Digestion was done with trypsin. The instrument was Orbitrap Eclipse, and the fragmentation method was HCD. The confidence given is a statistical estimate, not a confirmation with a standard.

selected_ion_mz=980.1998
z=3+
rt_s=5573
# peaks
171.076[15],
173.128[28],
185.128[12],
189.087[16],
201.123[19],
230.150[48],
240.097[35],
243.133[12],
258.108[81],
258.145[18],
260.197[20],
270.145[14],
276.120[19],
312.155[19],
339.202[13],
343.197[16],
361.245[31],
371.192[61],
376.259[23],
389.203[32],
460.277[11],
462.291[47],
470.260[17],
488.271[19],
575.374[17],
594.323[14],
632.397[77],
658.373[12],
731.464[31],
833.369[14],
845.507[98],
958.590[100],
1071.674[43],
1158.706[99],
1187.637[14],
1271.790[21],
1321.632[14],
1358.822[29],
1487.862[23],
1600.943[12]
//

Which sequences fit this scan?
1) STSIVGLTDEYTALESLSLINVGLTTLK	99%

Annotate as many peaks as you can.
- 260.197: y2
- 361.245: y3
- 462.291: y4
- 575.374: y5
- 632.397: y6
- 731.464: y7
- 845.507: y8
- 958.590: y9
- 1071.674: y10
- 1158.706: y11
- 1271.790: y12
- 1358.822: y13
- 1487.862: y14
- 1600.943: y15
- 189.087: b2
- 276.120: b3
- 389.203: b4
- 488.271: b5
- 658.373: b7
- 171.076: b2-H2O
- 258.108: b3-H2O
- 371.192: b4-H2O
- 470.260: b5-H2O
- 460.277: a5
- 173.128: internal SI-CO
- 185.128: internal AL
- 201.123: internal SI
- 243.133: internal LE